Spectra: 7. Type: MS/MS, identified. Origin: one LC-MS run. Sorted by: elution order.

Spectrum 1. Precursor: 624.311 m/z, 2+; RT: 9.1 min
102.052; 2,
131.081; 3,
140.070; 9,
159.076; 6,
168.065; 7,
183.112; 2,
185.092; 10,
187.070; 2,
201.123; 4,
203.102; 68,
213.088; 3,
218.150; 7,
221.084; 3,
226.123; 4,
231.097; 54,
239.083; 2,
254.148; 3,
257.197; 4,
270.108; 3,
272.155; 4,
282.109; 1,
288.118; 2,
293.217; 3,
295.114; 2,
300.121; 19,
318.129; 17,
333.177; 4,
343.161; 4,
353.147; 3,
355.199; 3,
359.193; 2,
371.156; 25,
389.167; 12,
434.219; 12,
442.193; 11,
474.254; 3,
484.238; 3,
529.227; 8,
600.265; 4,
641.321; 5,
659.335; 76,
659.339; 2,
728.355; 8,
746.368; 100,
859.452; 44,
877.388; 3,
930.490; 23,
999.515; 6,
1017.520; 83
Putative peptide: TESAISPQTDAK (confidence 0.99)
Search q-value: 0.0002
Marked peaks:
102.052; 2 "n/a",
131.081; 3 "SA-CO internal",
140.070; 9 "n/a",
159.076; 6 "SA internal",
168.065; 7 "n/a",
183.112; 2 "n/a",
185.092; 10 "SP internal",
187.070; 2 "DA internal",
201.123; 4 "y2-NH3",
203.102; 68 "a2",
213.088; 3 "b2-H2O",
218.150; 7 "y2",
221.084; 3 "n/a",
226.123; 4 "n/a",
231.097; 54 "b2",
239.083; 2 "n/a",
254.148; 3 "n/a",
257.197; 4 "n/a",
270.108; 3 "ESA-H2O internal",
272.155; 4 "n/a",
282.109; 1 "n/a",
288.118; 2 "ESA internal",
293.217; 3 "n/a",
295.114; 2 "n/a",
300.121; 19 "b3-H2O",
318.129; 17 "b3",
333.177; 4 "y3",
343.161; 4 "n/a",
353.147; 3 "n/a",
355.199; 3 "n/a",
359.193; 2 "SAIS internal",
371.156; 25 "b4-H2O",
389.167; 12 "b4",
434.219; 12 "n/a",
442.193; 11 "PQTD internal",
474.254; 3 "n/a",
484.238; 3 "b5-H2O",
529.227; 8 "n/a",
600.265; 4 "n/a",
641.321; 5 "y6-H2O",
659.335; 76 "y6",
659.339; 2 "n/a",
728.355; 8 "y7-H2O",
746.368; 100 "y7",
859.452; 44 "y8",
877.388; 3 "n/a",
930.490; 23 "y9",
999.515; 6 "y10-H2O",
1017.520; 83 "y10"

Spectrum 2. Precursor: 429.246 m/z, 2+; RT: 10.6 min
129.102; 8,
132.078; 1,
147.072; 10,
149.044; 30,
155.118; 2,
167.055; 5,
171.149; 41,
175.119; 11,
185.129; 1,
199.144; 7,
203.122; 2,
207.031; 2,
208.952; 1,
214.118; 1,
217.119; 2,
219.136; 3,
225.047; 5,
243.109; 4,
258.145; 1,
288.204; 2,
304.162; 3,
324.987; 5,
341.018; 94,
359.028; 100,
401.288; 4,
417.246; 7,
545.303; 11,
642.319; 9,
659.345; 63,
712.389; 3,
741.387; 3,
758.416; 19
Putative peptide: VVNQLER (confidence 0.99)
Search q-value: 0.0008
Marked peaks:
129.102; 8 "n/a",
132.078; 1 "n/a",
147.072; 10 "n/a",
149.044; 30 "n/a",
155.118; 2 "n/a",
167.055; 5 "n/a",
171.149; 41 "a2",
175.119; 11 "y1",
185.129; 1 "n/a",
199.144; 7 "b2",
203.122; 2 "n/a",
207.031; 2 "n/a",
208.952; 1 "n/a",
214.118; 1 "n/a",
217.119; 2 "n/a",
219.136; 3 "n/a",
225.047; 5 "n/a",
243.109; 4 "n/a",
258.145; 1 "n/a",
288.204; 2 "n/a",
304.162; 3 "y2",
324.987; 5 "n/a",
341.018; 94 "n/a",
359.028; 100 "n/a",
401.288; 4 "n/a",
417.246; 7 "y3",
545.303; 11 "y4",
642.319; 9 "y5-NH3",
659.345; 63 "y5",
712.389; 3 "n/a",
741.387; 3 "y6-NH3",
758.416; 19 "y6"

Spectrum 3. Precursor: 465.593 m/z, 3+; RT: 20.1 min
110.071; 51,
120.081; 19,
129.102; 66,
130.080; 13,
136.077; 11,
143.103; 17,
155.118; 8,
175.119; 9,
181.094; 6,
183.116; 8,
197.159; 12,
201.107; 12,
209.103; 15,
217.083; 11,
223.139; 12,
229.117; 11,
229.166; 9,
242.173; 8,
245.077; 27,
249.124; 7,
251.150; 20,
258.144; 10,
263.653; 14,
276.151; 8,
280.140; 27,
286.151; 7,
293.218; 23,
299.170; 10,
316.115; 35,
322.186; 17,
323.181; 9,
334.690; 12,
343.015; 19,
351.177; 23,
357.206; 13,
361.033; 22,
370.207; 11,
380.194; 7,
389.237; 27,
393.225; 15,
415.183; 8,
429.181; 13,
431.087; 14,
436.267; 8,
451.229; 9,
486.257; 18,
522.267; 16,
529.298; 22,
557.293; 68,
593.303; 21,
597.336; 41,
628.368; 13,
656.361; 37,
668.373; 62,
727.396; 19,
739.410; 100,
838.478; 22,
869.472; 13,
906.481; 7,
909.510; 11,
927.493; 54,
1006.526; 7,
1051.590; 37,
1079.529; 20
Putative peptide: KLDEAVAAAHLEK (confidence 0.99)
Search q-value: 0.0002
Marked peaks:
110.071; 51 "imm H",
120.081; 19 "n/a",
129.102; 66 "y1-H2O",
130.080; 13 "n/a",
136.077; 11 "n/a",
143.103; 17 "n/a",
155.118; 8 "n/a",
175.119; 9 "n/a",
181.094; 6 "n/a",
183.116; 8 "n/a",
197.159; 12 "n/a",
201.107; 12 "n/a",
209.103; 15 "AH internal",
217.083; 11 "DE-CO internal",
223.139; 12 "n/a",
229.117; 11 "LD internal",
229.166; 9 "n/a",
242.173; 8 "n/a",
245.077; 27 "DE internal",
249.124; 7 "n/a",
251.150; 20 "HL internal",
258.144; 10 "y2-H2O",
263.653; 14 "y4²⁺",
276.151; 8 "n/a",
280.140; 27 "AAH internal",
286.151; 7 "n/a",
293.218; 23 "n/a",
299.170; 10 "y5²⁺",
316.115; 35 "DEA internal",
322.186; 17 "AHL internal",
323.181; 9 "n/a",
334.690; 12 "y6²⁺",
343.015; 19 "n/a",
351.177; 23 "AAAH internal",
357.206; 13 "n/a",
361.033; 22 "n/a",
370.207; 11 "y7²⁺",
380.194; 7 "HLE internal",
389.237; 27 "y3",
393.225; 15 "AAHL internal",
415.183; 8 "DEAV internal",
429.181; 13 "n/a",
431.087; 14 "n/a",
436.267; 8 "n/a",
451.229; 9 "AHLE internal",
486.257; 18 "b4",
522.267; 16 "n/a",
529.298; 22 "a5",
557.293; 68 "b5",
593.303; 21 "n/a",
597.336; 41 "y5",
628.368; 13 "a6",
656.361; 37 "b6",
668.373; 62 "y6",
727.396; 19 "b7",
739.410; 100 "y7",
838.478; 22 "y8",
869.472; 13 "b9",
906.481; 7 "n/a",
909.510; 11 "y9",
927.493; 54 "n/a",
1006.526; 7 "b10",
1051.590; 37 "n/a",
1079.529; 20 "n/a"

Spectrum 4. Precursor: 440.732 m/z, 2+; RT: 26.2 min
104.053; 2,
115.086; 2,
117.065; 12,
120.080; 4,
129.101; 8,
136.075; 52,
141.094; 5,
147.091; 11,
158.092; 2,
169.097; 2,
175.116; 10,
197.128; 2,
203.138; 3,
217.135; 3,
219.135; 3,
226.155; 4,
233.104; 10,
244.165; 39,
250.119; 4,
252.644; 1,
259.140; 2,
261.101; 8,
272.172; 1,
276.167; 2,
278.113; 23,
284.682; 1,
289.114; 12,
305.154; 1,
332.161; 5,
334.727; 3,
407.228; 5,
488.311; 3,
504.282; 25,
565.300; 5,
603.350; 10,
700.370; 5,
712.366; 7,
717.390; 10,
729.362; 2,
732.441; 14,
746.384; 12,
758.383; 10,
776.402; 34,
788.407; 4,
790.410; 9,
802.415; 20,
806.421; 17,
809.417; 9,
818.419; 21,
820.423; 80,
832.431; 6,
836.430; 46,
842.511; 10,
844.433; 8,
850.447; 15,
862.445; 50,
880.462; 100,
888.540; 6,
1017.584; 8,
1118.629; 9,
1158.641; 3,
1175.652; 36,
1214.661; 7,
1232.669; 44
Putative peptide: YNVPYPK (confidence 0.95)
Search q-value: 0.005
Marked peaks:
104.053; 2 "n/a",
115.086; 2 "n/a",
117.065; 12 "n/a",
120.080; 4 "n/a",
129.101; 8 "y1-H2O",
136.075; 52 "imm Y",
141.094; 5 "n/a",
147.091; 11 "n/a",
158.092; 2 "n/a",
169.097; 2 "n/a",
175.116; 10 "n/a",
197.128; 2 "n/a",
203.138; 3 "n/a",
217.135; 3 "n/a",
219.135; 3 "n/a",
226.155; 4 "y2-H2O",
233.104; 10 "n/a",
244.165; 39 "y2",
250.119; 4 "a2",
252.644; 1 "y4²⁺",
259.140; 2 "n/a",
261.101; 8 "n/a",
272.172; 1 "n/a",
276.167; 2 "n/a",
278.113; 23 "b2",
284.682; 1 "n/a",
289.114; 12 "n/a",
305.154; 1 "n/a",
332.161; 5 "n/a",
334.727; 3 "n/a",
407.228; 5 "y3",
488.311; 3 "n/a",
504.282; 25 "y4",
565.300; 5 "n/a",
603.350; 10 "y5",
700.370; 5 "y6-NH3",
712.366; 7 "n/a",
717.390; 10 "y6",
729.362; 2 "n/a",
732.441; 14 "n/a",
746.384; 12 "n/a",
758.383; 10 "n/a",
776.402; 34 "n/a",
788.407; 4 "n/a",
790.410; 9 "n/a",
802.415; 20 "n/a",
806.421; 17 "n/a",
809.417; 9 "n/a",
818.419; 21 "n/a",
820.423; 80 "n/a",
832.431; 6 "n/a",
836.430; 46 "n/a",
842.511; 10 "n/a",
844.433; 8 "n/a",
850.447; 15 "n/a",
862.445; 50 "n/a",
880.462; 100 "n/a",
888.540; 6 "n/a",
1017.584; 8 "n/a",
1118.629; 9 "n/a",
1158.641; 3 "n/a",
1175.652; 36 "n/a",
1214.661; 7 "n/a",
1232.669; 44 "n/a"

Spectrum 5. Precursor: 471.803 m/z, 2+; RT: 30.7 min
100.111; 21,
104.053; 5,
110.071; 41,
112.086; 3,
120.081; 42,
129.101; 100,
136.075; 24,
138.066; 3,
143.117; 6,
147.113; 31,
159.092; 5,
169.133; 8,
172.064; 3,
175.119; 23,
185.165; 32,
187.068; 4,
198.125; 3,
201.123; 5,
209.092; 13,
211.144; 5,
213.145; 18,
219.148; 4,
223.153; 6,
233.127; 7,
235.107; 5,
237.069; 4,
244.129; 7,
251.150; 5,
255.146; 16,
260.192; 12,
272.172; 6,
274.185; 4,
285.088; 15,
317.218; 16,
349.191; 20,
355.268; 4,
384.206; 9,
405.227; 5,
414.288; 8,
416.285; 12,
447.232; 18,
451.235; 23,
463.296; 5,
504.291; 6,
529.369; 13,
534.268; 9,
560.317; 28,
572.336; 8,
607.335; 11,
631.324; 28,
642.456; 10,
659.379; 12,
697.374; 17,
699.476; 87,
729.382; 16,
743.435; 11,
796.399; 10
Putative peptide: DKGILVGIK (confidence 0.99)
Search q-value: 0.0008
Marked peaks:
100.111; 21 "n/a",
104.053; 5 "n/a",
110.071; 41 "n/a",
112.086; 3 "n/a",
120.081; 42 "n/a",
129.101; 100 "y1-H2O",
136.075; 24 "n/a",
138.066; 3 "n/a",
143.117; 6 "n/a",
147.113; 31 "y1",
159.092; 5 "n/a",
169.133; 8 "n/a",
172.064; 3 "n/a",
175.119; 23 "n/a",
185.165; 32 "n/a",
187.068; 4 "n/a",
198.125; 3 "n/a",
201.123; 5 "n/a",
209.092; 13 "n/a",
211.144; 5 "n/a",
213.145; 18 "n/a",
219.148; 4 "n/a",
223.153; 6 "n/a",
233.127; 7 "n/a",
235.107; 5 "n/a",
237.069; 4 "n/a",
244.129; 7 "b2",
251.150; 5 "n/a",
255.146; 16 "n/a",
260.192; 12 "y2",
272.172; 6 "n/a",
274.185; 4 "n/a",
285.088; 15 "n/a",
317.218; 16 "y3",
349.191; 20 "n/a",
355.268; 4 "n/a",
384.206; 9 "n/a",
405.227; 5 "n/a",
414.288; 8 "y8²⁺",
416.285; 12 "y4",
447.232; 18 "n/a",
451.235; 23 "n/a",
463.296; 5 "n/a",
504.291; 6 "n/a",
529.369; 13 "y5",
534.268; 9 "n/a",
560.317; 28 "n/a",
572.336; 8 "n/a",
607.335; 11 "n/a",
631.324; 28 "n/a",
642.456; 10 "y6",
659.379; 12 "n/a",
697.374; 17 "n/a",
699.476; 87 "y7",
729.382; 16 "n/a",
743.435; 11 "n/a",
796.399; 10 "n/a"

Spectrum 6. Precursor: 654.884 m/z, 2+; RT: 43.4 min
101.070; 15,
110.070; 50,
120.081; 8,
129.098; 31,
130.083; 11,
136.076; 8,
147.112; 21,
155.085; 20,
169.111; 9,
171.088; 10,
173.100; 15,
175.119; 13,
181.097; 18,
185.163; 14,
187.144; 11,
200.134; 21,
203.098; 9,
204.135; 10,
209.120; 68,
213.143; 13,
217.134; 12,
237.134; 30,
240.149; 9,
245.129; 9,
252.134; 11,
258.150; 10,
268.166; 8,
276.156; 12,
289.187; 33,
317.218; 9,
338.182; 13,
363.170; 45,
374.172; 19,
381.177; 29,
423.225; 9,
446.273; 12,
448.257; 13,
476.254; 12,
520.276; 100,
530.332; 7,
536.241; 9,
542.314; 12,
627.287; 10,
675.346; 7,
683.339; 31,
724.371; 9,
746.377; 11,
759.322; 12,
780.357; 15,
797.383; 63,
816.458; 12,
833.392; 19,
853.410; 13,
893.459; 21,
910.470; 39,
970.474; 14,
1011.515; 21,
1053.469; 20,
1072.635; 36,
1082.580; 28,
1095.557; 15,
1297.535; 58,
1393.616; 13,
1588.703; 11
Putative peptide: HVTALSGIGGVLGK (confidence 0.90)
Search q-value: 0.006
Marked peaks:
101.070; 15 "n/a",
110.070; 50 "imm H",
120.081; 8 "n/a",
129.098; 31 "n/a",
130.083; 11 "n/a",
136.076; 8 "n/a",
147.112; 21 "y1",
155.085; 20 "n/a",
169.111; 9 "n/a",
171.088; 10 "n/a",
173.100; 15 "n/a",
175.119; 13 "n/a",
181.097; 18 "n/a",
185.163; 14 "n/a",
187.144; 11 "n/a",
200.134; 21 "n/a",
203.098; 9 "n/a",
204.135; 10 "y2",
209.120; 68 "n/a",
213.143; 13 "n/a",
217.134; 12 "n/a",
237.134; 30 "b2",
240.149; 9 "n/a",
245.129; 9 "n/a",
252.134; 11 "n/a",
258.150; 10 "n/a",
268.166; 8 "n/a",
276.156; 12 "n/a",
289.187; 33 "n/a",
317.218; 9 "y3",
338.182; 13 "b3",
363.170; 45 "n/a",
374.172; 19 "n/a",
381.177; 29 "n/a",
423.225; 9 "n/a",
446.273; 12 "n/a",
448.257; 13 "n/a",
476.254; 12 "n/a",
520.276; 100 "n/a",
530.332; 7 "y6",
536.241; 9 "n/a",
542.314; 12 "n/a",
627.287; 10 "n/a",
675.346; 7 "n/a",
683.339; 31 "n/a",
724.371; 9 "n/a",
746.377; 11 "n/a",
759.322; 12 "n/a",
780.357; 15 "n/a",
797.383; 63 "n/a",
816.458; 12 "n/a",
833.392; 19 "n/a",
853.410; 13 "n/a",
893.459; 21 "n/a",
910.470; 39 "n/a",
970.474; 14 "n/a",
1011.515; 21 "n/a",
1053.469; 20 "n/a",
1072.635; 36 "y12",
1082.580; 28 "n/a",
1095.557; 15 "n/a",
1297.535; 58 "n/a",
1393.616; 13 "n/a",
1588.703; 11 "n/a"

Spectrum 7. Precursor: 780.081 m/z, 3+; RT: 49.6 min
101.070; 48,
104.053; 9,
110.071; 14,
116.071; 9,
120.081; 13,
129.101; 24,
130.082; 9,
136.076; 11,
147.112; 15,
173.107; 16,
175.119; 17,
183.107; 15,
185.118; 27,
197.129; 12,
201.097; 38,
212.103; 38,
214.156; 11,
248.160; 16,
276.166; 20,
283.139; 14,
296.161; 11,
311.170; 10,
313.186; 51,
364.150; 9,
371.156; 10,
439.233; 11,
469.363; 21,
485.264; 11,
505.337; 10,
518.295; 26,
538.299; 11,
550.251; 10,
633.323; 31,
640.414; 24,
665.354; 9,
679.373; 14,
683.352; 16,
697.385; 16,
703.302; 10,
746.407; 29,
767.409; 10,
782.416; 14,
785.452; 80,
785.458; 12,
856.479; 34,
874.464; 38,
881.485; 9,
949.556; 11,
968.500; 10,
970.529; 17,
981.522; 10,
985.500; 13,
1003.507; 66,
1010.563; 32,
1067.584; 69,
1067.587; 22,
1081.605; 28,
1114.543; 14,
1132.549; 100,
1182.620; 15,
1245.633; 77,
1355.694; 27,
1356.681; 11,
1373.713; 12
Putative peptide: EALLGNVSTTVADPNAPNVQVTK (confidence 0.90)
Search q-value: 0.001
Marked peaks:
101.070; 48 "imm Q",
104.053; 9 "n/a",
110.071; 14 "n/a",
116.071; 9 "y2-NH3²⁺",
120.081; 13 "n/a",
129.101; 24 "y1-H2O",
130.082; 9 "n/a",
136.076; 11 "n/a",
147.112; 15 "y1",
173.107; 16 "n/a",
175.119; 17 "n/a",
183.107; 15 "n/a",
185.118; 27 "n/a",
197.129; 12 "n/a",
201.097; 38 "n/a",
212.103; 38 "n/a",
214.156; 11 "n/a",
248.160; 16 "y2",
276.166; 20 "n/a",
283.139; 14 "PNA internal",
296.161; 11 "b3-H2O",
311.170; 10 "PNV internal",
313.186; 51 "n/a",
364.150; 9 "n/a",
371.156; 10 "n/a",
439.233; 11 "n/a",
469.363; 21 "n/a",
485.264; 11 "n/a",
505.337; 10 "n/a",
518.295; 26 "n/a",
538.299; 11 "PNVQV internal",
550.251; 10 "n/a",
633.323; 31 "n/a",
640.414; 24 "n/a",
665.354; 9 "n/a",
679.373; 14 "b7-H2O",
683.352; 16 "n/a",
697.385; 16 "b7",
703.302; 10 "n/a",
746.407; 29 "n/a",
767.409; 10 "n/a",
782.416; 14 "n/a",
785.452; 80 "y7",
785.458; 12 "n/a",
856.479; 34 "y8",
874.464; 38 "n/a",
881.485; 9 "n/a",
949.556; 11 "n/a",
968.500; 10 "b10-H2O",
970.529; 17 "y9",
981.522; 10 "n/a",
985.500; 13 "n/a",
1003.507; 66 "n/a",
1010.563; 32 "n/a",
1067.584; 69 "y10",
1067.587; 22 "n/a",
1081.605; 28 "n/a",
1114.543; 14 "n/a",
1132.549; 100 "n/a",
1182.620; 15 "y11",
1245.633; 77 "n/a",
1355.694; 27 "n/a",
1356.681; 11 "n/a",
1373.713; 12 "n/a"
Probably co-isolated: RVIISAPSADAPMFVVGVNHEK [z=3] - b6 at 640.414, y7 at 782.416, y8 at 881.485, b10 at 1010.563, b11 at 1081.605

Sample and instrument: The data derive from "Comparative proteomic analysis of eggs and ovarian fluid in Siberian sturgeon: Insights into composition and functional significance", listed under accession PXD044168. The sample was obtained from Acipenser baerii. Enzymatic digestion was performed using trypsin. The spectra were recorded on Orbitrap Exploris 480.